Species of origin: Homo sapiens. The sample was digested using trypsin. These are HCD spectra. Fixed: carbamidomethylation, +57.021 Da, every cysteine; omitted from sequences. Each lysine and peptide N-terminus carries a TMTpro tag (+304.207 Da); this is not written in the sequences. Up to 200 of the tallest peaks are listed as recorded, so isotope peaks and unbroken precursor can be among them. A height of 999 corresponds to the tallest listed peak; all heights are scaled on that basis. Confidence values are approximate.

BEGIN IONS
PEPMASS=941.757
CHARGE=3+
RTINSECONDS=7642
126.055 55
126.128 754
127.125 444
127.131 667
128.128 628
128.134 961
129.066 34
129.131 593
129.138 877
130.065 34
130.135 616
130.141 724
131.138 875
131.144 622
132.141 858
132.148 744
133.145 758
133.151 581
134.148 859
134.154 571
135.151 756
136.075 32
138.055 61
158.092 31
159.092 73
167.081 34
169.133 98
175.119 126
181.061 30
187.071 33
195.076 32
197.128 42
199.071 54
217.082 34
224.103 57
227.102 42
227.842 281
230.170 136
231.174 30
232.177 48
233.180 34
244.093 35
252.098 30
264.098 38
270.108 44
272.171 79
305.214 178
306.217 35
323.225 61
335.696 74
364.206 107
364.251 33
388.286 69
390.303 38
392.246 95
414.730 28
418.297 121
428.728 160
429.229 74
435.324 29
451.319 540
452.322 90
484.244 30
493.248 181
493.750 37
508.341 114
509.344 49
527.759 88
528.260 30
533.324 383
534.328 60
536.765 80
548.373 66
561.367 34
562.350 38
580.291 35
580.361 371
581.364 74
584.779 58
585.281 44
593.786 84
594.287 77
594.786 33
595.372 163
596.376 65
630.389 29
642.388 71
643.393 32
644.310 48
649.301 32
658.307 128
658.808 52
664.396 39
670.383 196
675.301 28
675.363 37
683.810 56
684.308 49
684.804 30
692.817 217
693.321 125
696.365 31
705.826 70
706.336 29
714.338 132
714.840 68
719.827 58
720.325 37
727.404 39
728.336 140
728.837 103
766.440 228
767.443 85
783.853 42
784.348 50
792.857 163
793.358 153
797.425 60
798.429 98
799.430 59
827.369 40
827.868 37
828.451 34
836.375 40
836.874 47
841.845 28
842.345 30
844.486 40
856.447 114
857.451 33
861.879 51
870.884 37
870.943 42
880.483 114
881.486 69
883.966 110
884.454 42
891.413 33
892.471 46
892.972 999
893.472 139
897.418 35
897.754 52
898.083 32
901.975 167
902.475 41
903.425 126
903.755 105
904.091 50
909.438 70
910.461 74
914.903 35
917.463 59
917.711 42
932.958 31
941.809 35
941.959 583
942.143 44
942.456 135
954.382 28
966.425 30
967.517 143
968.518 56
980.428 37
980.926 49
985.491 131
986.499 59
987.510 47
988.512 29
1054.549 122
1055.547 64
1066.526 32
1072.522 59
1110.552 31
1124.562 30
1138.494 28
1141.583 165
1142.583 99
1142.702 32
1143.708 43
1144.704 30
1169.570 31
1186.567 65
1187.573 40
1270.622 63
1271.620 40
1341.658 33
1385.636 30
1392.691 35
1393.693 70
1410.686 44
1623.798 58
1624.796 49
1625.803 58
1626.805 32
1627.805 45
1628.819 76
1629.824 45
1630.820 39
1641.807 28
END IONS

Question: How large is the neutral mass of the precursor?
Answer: 2822.249 Da, where the mass equals 3 times (m/z − 1.00728).

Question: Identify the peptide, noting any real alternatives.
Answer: LDHGEESNES(ph)AESSSNWEK
P(correct): 99%

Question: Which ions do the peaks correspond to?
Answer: y1 +K = 451.319, y2 +E = 580.361, y3 +W = 766.440, y4 +N = 880.483, y5 +S = 967.517, y6 +S = 1054.549, y7 +S = 1141.583, y8 +E = 1270.622, y9 +A = 1341.658, b1 +L = 418.297, b2 +D = 533.324, b3 +H = 670.383, b3(2+) = 335.696, b4 +G = 727.404, b4(2+) = 364.206, b5 +E = 856.447, b5(2+) = 428.728, b6 +E = 985.491, b6(2+) = 493.248, b7 +S = 1072.522, b7(2+) = 536.765, b8 +N = 1186.567, b8(2+) = 593.786, b9(2+) +E = 658.307, b12(2+) +S(ph)AE = 841.845, y2-18 = 562.350, y7-17 = 1124.562, y10-98 = 1410.686, b6-18(2+) = 484.244, b7-18(2+) = 527.759, b8-18(2+) = 584.779, b9-18(2+) = 649.301, b10-98(2+) = 692.817, b11-98(2+) = 728.336, b12-98(2+) = 792.857, b13-98(2+) = 836.375, b16-98(2+) = 980.428, a1 = 390.303, a3 = 642.388, a5 = 828.451, GE internal = 187.071, ES-18 internal = 199.071, ES internal = 217.082, NE internal = 244.093, immonium W = 159.092, whole tag = 305.214, reporter = 126.128, reporter = 127.125, reporter = 127.131, reporter = 128.128, reporter = 128.134, reporter = 129.131, reporter = 129.138, reporter = 130.135, reporter = 130.141, reporter = 131.138, reporter = 131.144, reporter = 132.141, reporter = 132.148, reporter = 133.145, reporter = 133.151, reporter = 134.148, reporter = 134.154, reporter = 135.151, whole tag iso1 = 306.217, b5(2+) iso1 = 429.229, y1 iso1 = 452.322, b6(2+) iso1 = 493.750, b7-18(2+) iso1 = 528.260, b2 iso1 = 534.328, y2 iso1 = 581.364, b8-18(2+) iso1 = 585.281, b8(2+) iso1 = 594.287, b8(2+) iso2 = 594.786, a3 iso1 = 643.393, b9(2+) iso1 = 658.808, b10-98(2+) iso1 = 693.321, b11-98(2+) iso1 = 728.837, y3 iso1 = 767.443, b12-98(2+) iso1 = 793.358, b13-98(2+) iso1 = 836.874, b12(2+) iso1 = 842.345, b5 iso1 = 857.451, y4 iso1 = 881.486, y5 iso1 = 968.518, b16-98(2+) iso1 = 980.926, b6 iso1 = 986.499, b6 iso2 = 987.510, b6 iso3 = 988.512, y6 iso1 = 1055.547, y7 iso1 = 1142.583, b8 iso1 = 1187.573, y8 iso1 = 1271.620

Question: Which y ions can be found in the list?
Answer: y1, y2, y3, y4, y5, y6, y7, y8 and y9.

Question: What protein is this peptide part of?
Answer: SWI/SNF-related matrix-associated actin-dependent regulator of chromatin subfamily A containing DEAD/H box 1 (SMARCAD1, Q9H4L7), residues 233 to 251.